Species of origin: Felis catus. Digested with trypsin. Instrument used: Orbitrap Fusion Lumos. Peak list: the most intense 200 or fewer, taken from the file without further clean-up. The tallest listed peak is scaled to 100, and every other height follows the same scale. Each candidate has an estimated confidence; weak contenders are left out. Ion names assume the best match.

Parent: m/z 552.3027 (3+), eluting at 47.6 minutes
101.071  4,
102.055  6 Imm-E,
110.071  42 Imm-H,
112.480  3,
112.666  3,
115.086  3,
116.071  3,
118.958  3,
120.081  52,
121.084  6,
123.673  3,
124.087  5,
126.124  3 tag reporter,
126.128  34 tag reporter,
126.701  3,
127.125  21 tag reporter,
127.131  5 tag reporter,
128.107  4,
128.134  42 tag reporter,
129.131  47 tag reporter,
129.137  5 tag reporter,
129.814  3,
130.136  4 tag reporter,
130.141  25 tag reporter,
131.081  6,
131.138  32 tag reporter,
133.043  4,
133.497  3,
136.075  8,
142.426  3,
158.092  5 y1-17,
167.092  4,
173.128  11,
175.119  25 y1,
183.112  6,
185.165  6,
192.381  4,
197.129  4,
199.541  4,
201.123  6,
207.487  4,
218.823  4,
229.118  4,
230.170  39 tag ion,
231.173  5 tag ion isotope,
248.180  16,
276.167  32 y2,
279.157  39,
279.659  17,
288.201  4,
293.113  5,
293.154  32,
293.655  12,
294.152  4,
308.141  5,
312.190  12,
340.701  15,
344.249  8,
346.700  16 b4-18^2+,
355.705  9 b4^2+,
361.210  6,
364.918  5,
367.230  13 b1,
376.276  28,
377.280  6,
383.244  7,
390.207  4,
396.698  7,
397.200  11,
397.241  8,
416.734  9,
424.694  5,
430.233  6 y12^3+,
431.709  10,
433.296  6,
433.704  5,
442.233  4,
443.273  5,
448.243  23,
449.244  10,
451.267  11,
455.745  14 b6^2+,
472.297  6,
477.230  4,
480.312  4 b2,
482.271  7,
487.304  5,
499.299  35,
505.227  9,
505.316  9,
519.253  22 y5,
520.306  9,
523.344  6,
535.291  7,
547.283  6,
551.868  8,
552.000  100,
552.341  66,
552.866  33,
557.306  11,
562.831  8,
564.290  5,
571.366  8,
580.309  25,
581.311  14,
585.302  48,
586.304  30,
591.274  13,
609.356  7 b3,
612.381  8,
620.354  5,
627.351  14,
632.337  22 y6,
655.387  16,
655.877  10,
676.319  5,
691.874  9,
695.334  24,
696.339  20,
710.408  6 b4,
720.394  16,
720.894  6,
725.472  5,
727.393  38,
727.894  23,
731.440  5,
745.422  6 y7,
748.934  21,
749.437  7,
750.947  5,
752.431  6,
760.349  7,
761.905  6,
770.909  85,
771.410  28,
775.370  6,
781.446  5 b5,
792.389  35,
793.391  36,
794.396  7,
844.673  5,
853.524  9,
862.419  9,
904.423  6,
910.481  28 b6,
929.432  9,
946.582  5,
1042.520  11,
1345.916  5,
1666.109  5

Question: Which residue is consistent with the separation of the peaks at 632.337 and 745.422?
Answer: The residue mass of leucine or isoleucine (L/I) is 113.084, which matches the gap of 113.085.

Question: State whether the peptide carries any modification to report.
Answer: Yes, it has a TMT 6/10/11-plex tag on the N-terminus.

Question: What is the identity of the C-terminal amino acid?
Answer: It is arginine (R).

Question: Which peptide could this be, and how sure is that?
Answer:
* [TMT6plex]-HLETAEILGADTR, near certain, 99%